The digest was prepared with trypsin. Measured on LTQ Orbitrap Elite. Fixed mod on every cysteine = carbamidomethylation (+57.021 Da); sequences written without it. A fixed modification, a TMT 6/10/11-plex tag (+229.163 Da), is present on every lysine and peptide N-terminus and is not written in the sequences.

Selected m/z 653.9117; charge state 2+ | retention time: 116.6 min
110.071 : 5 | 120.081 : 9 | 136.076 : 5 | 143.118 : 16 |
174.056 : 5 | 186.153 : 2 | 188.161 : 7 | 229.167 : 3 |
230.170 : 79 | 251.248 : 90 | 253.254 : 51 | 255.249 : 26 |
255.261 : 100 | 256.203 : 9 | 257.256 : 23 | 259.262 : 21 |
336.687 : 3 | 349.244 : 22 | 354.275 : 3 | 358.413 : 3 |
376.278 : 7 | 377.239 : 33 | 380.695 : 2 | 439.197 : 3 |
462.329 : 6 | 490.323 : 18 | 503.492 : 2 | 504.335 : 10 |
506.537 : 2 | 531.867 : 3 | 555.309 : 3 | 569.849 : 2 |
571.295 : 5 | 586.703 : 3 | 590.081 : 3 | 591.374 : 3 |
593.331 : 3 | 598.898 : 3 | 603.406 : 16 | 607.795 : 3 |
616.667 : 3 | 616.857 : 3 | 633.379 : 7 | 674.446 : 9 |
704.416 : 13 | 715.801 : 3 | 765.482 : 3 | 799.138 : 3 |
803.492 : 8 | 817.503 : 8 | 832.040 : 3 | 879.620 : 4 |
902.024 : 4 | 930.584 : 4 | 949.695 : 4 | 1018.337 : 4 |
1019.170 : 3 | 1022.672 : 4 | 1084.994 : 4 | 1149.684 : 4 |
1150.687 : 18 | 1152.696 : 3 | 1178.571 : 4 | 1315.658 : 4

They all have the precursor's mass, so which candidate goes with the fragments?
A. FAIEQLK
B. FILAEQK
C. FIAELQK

Option B: FILAEQK. Count of matched b and y ions: 3 for A, 11 for B and 7 for C.

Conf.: 99%
Labelled peaks:
230.17	intact tag
377.24	b1
349.24	a1
490.32	b2
603.41	b3
704.42	y4
504.34	y2
120.08	immonium F
674.45	b4
817.50	y5
803.49	b5
376.28	y1
633.38	y3
462.33	a2
930.58	y6